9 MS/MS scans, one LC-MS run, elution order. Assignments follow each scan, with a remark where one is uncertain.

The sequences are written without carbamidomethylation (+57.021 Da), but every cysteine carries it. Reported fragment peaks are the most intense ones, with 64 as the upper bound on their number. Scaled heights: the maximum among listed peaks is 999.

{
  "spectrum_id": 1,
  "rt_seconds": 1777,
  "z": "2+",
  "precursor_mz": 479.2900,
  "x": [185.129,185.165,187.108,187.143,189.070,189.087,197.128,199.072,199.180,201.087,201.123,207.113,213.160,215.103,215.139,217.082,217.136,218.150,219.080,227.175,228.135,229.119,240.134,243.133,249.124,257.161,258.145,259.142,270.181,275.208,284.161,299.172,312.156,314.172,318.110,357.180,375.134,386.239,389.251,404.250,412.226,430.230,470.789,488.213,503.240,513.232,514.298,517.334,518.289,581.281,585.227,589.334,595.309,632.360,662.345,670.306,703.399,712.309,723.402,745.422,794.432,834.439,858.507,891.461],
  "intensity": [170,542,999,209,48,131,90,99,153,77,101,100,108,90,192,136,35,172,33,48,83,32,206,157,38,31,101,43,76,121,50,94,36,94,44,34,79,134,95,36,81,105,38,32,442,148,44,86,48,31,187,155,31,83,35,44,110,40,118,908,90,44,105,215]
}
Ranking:
1. VIGVAELTR [confident, 99%]
Mods: none; Molecular formula: C42H76N12O13; Explained intensity: 27%; Backbone bonds with an ion: 6 of 8; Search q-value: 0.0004
Labelled peaks: y3 389.251; y4 518.289; y5 589.334; y7 745.422; y8 858.507; b2 213.160; b3 270.181; y2-NH3 259.142; a2 185.165; int GVA 228.135; int AEL 314.172; int GVAE 357.180

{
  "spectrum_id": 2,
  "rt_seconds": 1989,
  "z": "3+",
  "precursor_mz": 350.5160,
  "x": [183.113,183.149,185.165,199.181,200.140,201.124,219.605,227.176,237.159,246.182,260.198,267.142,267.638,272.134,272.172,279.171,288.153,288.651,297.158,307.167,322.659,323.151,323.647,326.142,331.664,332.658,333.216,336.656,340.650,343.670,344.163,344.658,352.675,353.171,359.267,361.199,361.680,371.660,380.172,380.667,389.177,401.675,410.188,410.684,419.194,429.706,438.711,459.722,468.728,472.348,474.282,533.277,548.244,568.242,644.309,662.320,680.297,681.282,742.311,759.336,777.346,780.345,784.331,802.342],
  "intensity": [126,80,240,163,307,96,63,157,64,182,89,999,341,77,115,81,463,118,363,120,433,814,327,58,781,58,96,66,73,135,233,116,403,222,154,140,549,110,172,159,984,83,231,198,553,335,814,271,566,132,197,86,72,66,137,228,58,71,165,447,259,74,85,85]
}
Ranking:
1. IVDEIGLPR plus a calcium ion in place of two protons (+37.947 Da), site not determined [probable, 85%]
Labelled peaks: y2 272.172; y6++ 361.680; y7++ 419.194; y8++ 468.728; y6-H2O++ 352.675; y6-NH3++ 353.171; y7-H2O++ 410.188; y7-NH3++ 410.684; y8-H2O++ 459.722; a2 185.165

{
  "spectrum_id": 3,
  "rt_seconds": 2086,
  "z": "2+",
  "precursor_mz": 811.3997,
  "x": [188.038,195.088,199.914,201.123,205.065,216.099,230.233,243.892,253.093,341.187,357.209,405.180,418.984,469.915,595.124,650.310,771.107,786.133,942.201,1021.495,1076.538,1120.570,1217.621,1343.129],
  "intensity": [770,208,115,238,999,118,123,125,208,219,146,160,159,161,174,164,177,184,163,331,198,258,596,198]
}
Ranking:
1. GM(+15.99)LSPVGNTVESTWK [probable, 90%]
Mods: oxidation on M2; Molecular formula: C70H112N18O24S; Explained intensity: 46%; Backbone bonds with an ion: 5 of 14; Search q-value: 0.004
Labelled peaks: y5 650.310; y9 1021.495; y10 1120.570; y11 1217.621; b2 205.065; b4 405.180; int LS 201.123; int NT 216.099

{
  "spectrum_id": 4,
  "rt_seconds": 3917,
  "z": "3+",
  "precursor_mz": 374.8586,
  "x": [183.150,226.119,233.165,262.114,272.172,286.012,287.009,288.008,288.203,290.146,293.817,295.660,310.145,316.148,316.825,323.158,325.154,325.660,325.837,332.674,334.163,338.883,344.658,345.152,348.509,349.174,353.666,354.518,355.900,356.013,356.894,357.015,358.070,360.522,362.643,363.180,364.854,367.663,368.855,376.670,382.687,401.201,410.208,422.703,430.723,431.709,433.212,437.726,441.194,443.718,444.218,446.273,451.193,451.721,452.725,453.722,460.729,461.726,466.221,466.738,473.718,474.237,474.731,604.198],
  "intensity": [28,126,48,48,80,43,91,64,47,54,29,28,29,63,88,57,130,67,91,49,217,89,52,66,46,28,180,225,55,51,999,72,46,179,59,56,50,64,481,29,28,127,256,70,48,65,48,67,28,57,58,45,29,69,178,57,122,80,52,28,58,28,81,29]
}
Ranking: no peptide assigned

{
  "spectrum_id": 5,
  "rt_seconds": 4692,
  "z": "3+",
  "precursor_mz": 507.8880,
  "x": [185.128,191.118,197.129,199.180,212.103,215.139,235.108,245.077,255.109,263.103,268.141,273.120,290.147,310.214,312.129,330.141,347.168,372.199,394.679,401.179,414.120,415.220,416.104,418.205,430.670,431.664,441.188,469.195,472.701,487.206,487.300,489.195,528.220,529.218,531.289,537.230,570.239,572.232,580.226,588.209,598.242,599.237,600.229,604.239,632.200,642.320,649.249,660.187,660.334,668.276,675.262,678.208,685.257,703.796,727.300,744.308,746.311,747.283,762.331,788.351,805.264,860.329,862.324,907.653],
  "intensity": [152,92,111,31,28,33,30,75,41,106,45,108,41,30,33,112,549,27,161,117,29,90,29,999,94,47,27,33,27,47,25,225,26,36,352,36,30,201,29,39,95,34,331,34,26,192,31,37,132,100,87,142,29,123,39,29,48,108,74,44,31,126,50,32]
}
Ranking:
1. LAFDEFDELAGDR plus an aluminium ion in place of three protons (+23.958 Da), site not determined [probable, 90%]
Labelled peaks: y2 290.147; y3 347.168; y4 418.205; y5 531.289; y6 660.334; b2 185.128; b5 600.229; b7 862.324; y2-NH3 273.120; y3-NH3 330.141; y4-NH3 401.179; y6-H2O 642.320; a5 572.232; int FD-CO 235.108; int DE 245.077; int FD 263.103; int FD(+23.96)E 416.104

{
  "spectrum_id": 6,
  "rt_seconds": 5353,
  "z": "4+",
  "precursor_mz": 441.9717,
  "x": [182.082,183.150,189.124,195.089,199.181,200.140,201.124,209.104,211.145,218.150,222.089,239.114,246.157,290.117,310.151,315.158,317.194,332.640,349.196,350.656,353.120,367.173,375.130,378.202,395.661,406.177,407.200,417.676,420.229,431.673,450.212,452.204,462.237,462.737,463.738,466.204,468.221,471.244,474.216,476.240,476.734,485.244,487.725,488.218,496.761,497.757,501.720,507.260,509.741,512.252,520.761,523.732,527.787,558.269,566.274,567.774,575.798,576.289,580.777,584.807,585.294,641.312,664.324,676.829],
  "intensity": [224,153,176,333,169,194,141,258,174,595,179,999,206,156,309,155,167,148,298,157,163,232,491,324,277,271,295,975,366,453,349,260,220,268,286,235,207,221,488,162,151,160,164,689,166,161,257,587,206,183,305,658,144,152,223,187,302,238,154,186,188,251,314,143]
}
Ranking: unassigned

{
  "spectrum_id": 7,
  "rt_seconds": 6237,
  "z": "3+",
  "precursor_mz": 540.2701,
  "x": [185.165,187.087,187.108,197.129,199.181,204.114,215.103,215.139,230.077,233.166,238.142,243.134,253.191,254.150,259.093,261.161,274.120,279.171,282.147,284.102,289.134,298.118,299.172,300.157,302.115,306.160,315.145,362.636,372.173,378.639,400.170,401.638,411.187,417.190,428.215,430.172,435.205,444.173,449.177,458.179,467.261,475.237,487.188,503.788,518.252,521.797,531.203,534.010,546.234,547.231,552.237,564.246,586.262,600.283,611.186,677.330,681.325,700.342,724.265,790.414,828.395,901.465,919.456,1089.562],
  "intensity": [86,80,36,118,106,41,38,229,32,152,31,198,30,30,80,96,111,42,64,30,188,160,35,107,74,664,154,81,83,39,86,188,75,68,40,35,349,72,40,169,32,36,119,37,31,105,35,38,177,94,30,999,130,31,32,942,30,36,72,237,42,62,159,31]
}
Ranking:
1. VDWQGLEIIEEMR isolated at M+1 [confident, 99%]
Mods: none; Molecular formula: C71H112N18O23S; Explained intensity: 66%; Backbone bonds with an ion: 9 of 12; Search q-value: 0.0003
Labelled peaks: y2 306.160; y3 435.205; y4 564.246; y5 677.330; y6 790.414; y7 919.456; y9 1089.562; b2 215.103; b5 586.262; b7 828.395; y2-NH3 289.134; y3-H2O 417.190; y4-H2O 546.234; a2 187.108; int LE-CO 215.139; int LE 243.134; int EE 259.093; int DW-CO 274.120; int GLE-H2O 282.147; int QGL 299.172; int GLE 300.157; int DW 302.115; int WQ 315.145; int QGLE 428.215; int DWQ 430.172

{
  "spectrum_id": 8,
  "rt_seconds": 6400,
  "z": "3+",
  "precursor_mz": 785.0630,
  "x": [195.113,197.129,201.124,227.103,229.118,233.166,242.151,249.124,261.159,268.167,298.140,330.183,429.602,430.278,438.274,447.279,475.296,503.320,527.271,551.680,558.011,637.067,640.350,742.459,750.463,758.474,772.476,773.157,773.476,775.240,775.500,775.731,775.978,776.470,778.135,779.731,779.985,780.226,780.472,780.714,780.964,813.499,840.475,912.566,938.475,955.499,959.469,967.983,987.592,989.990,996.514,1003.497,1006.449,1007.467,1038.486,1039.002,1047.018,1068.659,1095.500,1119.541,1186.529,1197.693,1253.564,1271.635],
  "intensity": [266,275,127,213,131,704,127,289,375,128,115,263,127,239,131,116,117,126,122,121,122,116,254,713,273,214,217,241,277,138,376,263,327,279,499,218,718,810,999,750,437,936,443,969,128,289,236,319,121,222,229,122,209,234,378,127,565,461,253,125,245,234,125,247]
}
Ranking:
1. FLSAPEAVEYGLVDSILTHRN plus a sodium ion in place of a proton (+21.982 Da), site not determined [possible, 40%]
Labelled peaks: y4 527.271; y5 640.350; y7 840.475; y8 955.499; y17++ 967.983; y18++ 1003.497; y19++ 1047.018; b2 261.159; b11 1186.529; y8-NH3 938.475; y17-NH3++ 959.469; y19-NH3++ 1038.486; b3-H2O 330.183; a2 233.166

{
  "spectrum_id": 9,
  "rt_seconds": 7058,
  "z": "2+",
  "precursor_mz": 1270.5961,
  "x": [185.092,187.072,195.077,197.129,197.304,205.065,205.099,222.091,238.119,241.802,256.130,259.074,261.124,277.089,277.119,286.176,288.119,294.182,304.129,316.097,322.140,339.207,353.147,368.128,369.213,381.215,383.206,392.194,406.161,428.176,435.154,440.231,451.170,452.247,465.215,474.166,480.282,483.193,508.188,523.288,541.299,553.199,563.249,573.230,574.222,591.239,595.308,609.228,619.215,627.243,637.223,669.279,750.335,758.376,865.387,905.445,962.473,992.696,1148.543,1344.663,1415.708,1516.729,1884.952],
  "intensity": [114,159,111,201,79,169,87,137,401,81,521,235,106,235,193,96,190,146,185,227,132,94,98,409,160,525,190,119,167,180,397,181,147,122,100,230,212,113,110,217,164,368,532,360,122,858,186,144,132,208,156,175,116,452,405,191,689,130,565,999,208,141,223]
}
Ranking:
1. TGEM(+15.99)GYPSALTAPVWGFYDVSFK isolated at M+1 [confident, 99%]
Mods: oxidation on M4; Molecular formula: C119H167N25O35S; Explained intensity: 56%; Backbone bonds with an ion: 13 of 22; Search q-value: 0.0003
Labelled peaks: y2 294.182; y3 381.215; y4 480.282; y5 595.308; y6 758.376; y7 905.445; y8 962.473; y9 1148.543; y11 1344.663; y12 1415.708; y17 1884.952; b3 288.119; b4 435.154; b5-CH4SO 428.176; b5-H2O 474.166; b6-CH4SO 591.239; b6-H2O 637.223; int PSA-H2O 238.119; int PSA 256.130; int ALT 286.176; int M(+15.99)GY 368.128; int PSAL 369.213; int PVW 383.206; int PVWG 440.231; int PSALTA 541.299

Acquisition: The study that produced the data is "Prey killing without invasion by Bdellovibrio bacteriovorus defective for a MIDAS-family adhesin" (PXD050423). Proteomics of empty E. coli prey bdelloplasts left after predation by a Bdellovibrio bacteriovorus mutant lacking the MIDAS adhesin gene bd0875. The aim was to show that predator proteins secreted during failed invasion remain in the dead prey. A single enriched sample was analysed. Urea denaturation, TCEP reduction, chloroacetamide alkylation, LysC and trypsin digestion, C18 stage-tip desalting; nanoLC (C18, 120 min gradient) on Q Exactive, DDA, HCD. Conditions of this sample: organism: Escherichia coli prey with Bdellovibrio bacteriovorus predator; strain: B. bacteriovorus HD100 Δbd0875 on E. coli S17-1; material: empty bdelloplasts enriched by Percoll gradient; genotype: predator deletion of bd0875 (MIDAS adhesin). Protease: trypsin. Acquisition details: instrument Q Exactive, fragmentation HCD.